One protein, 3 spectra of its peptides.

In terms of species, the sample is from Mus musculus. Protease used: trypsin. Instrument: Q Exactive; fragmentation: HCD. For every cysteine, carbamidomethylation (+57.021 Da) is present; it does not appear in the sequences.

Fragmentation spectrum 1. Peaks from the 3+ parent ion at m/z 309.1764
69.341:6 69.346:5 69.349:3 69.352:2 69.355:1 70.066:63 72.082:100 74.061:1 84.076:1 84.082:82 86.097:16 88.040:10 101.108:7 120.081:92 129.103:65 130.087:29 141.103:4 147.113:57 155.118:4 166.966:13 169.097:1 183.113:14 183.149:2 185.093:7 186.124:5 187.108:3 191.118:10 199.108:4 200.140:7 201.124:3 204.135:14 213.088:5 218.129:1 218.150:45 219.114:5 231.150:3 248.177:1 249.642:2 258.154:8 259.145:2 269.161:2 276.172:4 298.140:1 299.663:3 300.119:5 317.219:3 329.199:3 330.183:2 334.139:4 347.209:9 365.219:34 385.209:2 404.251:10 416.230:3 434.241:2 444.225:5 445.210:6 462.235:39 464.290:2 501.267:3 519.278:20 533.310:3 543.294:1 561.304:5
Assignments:
ion	m/z
y1	147.113
y1(2+)	74.061
y2	218.150
y3	365.219
y3(2+)	183.113
y4	464.290
b2	276.172
b3	347.209
b4	462.235
b5	561.304
y1-H2O	129.103
y1-NH3	130.087
y2-H2O	200.140
y2-NH3	201.124
b2-NH3	259.145
b3-H2O	329.199
b3-NH3	330.183
b4-H2O	444.225
b4-NH3	445.210
b5-H2O	543.294
a1	101.108
a2	248.177
a4	434.241
a5	533.310
int(FA-CO)	191.118
int(FA)	219.114
int(FAD)	334.139
Imm-V	72.082
Imm-K-NH3	84.082
Imm-D	88.040
Imm-F	120.081
Possible sequences: {"KFADVFAK": "99%"}

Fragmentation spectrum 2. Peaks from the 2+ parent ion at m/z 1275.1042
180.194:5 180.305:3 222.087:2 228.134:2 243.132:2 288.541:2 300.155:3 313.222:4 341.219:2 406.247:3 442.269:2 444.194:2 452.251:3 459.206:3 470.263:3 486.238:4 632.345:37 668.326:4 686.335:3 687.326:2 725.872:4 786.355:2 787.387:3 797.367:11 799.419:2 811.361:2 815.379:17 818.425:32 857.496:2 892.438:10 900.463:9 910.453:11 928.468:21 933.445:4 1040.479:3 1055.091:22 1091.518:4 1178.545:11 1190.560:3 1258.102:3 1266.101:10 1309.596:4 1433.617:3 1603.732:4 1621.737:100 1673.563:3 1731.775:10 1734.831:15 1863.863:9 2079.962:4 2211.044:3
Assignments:
ion	m/z
y3	406.247
y5	632.345
y6	818.425
y7	933.445
y9	1091.518
y10	1178.545
y11	1309.596
y14	1621.737
y14(2+)	811.361
y15	1734.831
y16	1863.863
y18	2079.962
y18(2+)	1040.479
b3	228.134
b4	341.219
b5	470.263
b7	686.335
b8	815.379
b9	928.468
b17	1731.775
y14-H2O	1603.732
b5-H2O	452.251
b7-H2O	668.326
b8-H2O	797.367
b9-H2O	910.453
a4	313.222
a5	442.269
a8	787.387
a9	900.463
parent-H2O(2+)	1266.101
int(LE)	243.132
int(GLE)	300.155
int(PSQM)	444.194
int(LESE)	459.206
int(PEMK)	486.238
Possible sequences: {"GLGLESEELPSQMSSADWPEMKK": "99%"}

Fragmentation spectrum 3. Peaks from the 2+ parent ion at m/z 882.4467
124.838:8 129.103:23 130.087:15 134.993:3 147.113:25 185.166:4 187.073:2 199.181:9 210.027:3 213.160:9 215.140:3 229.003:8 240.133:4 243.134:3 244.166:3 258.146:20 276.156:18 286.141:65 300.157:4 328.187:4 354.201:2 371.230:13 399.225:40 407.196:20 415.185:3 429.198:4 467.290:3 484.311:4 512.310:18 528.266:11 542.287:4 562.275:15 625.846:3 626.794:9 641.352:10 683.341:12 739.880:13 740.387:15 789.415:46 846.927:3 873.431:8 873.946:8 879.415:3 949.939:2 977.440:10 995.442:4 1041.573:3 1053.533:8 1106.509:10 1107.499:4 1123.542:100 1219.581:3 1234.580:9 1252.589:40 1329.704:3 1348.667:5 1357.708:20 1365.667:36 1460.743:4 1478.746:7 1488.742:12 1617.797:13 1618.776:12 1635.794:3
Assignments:
ion	m/z
y1	147.113
y2	276.156
y3	407.196
y7	879.415
y9	1123.542
y9(2+)	562.275
y10	1252.589
y10(2+)	626.794
y11	1365.667
y11(2+)	683.341
y12	1478.746
y12(2+)	739.880
y13(2+)	789.415
y14(2+)	846.927
b2	187.073
b3	286.141
b4	399.225
b5	512.310
b6	641.352
b9	1041.573
b12	1357.708
b13	1488.742
b14	1617.797
y1-H2O	129.103
y1-NH3	130.087
y9-NH3	1106.509
y10-H2O	1234.580
y12-H2O	1460.743
a3	258.146
a4	371.230
a5	484.311
a12	1329.704
parent-H2O(2+)	873.431
int(VL-CO)	185.166
int(VL)	213.160
int(LE-CO)	215.140
int(LE)	243.134
int(DVL)	328.187
y12(2+) iso1	740.387
Possible sequences: {"ADVLLEPFRCGVMEK": "99%"}

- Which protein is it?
  Alpha-methylacyl-CoA racemase (Amacr, O09174).

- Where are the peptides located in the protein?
  ADVLLEPFRCGVMEK (72-86), GLGLESEELPSQMSSADWPEMKK (246-268), KFADVFAK (269-276).

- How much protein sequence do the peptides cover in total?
  46 of its 381 residues (12%).